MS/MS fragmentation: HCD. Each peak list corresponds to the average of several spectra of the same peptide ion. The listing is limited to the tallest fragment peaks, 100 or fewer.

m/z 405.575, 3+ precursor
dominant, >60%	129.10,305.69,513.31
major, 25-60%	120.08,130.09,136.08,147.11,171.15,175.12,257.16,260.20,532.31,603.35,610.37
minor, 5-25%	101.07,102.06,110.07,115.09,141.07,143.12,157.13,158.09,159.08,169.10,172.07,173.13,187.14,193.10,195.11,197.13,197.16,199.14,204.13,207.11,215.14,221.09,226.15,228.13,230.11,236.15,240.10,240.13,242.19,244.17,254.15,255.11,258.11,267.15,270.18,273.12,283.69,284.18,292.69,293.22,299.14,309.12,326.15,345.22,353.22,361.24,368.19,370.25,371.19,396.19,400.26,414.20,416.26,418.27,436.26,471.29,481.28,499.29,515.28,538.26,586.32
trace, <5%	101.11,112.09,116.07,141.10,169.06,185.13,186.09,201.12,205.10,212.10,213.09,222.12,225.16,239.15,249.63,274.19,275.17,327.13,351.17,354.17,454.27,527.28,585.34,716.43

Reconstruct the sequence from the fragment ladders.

The precursor's neutral mass is 1213.703 Da, given m/z 405.575 and charge 3+.

y ladder as read from the C-terminus, with water plus a proton (19.018) as the base:
y1 147.11: +128.09 = K
y2 260.20: +113.09 = L/I
y3 361.24: +101.04 = T
y4 418.27: +57.03 = G
y5 532.31: +114.04 = N
y6 603.35: +71.04 = A
y7 716.43: +113.08 = L/I
Delta (MH+ - last y): 498.28 = a gap of unknown composition

b ladder, starting at 1.007 for a proton, read from the N-terminus:
b2 242.19: +241.18 = a gap consistent with K + L/I
b3 370.25: +128.06 = Q
b4 499.29: +129.04 = E

Reading, N- to C-terminus: <gap 241.18>QELANGTLK (unresolved stretches are given as masses). L = Leu or Ile.

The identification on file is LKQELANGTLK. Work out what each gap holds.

241.18: LK, 241.179 by calculation
The whole peptide comes to 1213.703 Da, against 1213.703 measured.

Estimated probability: 0.99
Assignments: 129.10 = y1-18, 147.11 = y1, 532.31 = y5, 130.09 = y1-17, 603.35 = y6, 260.20 = y2, 418.27 = y4, 499.29 = b4, 242.19 = b2, 255.11 = internal NGT-18, 515.28 = y5-17, 102.06 = immonium E, 586.32 = y6-17, 101.07 = immonium Q, 370.25 = b3, 273.12 = internal NGT, 400.26 = y4-18, 481.28 = b4-18, 371.19 = internal QEL, 361.24 = y3, 471.29 = a4, 353.22 = b3-17, 101.11 = immonium K, 201.12 = y4-17^2, 585.34 = y6-18, 225.16 = b2-17, 716.43 = y7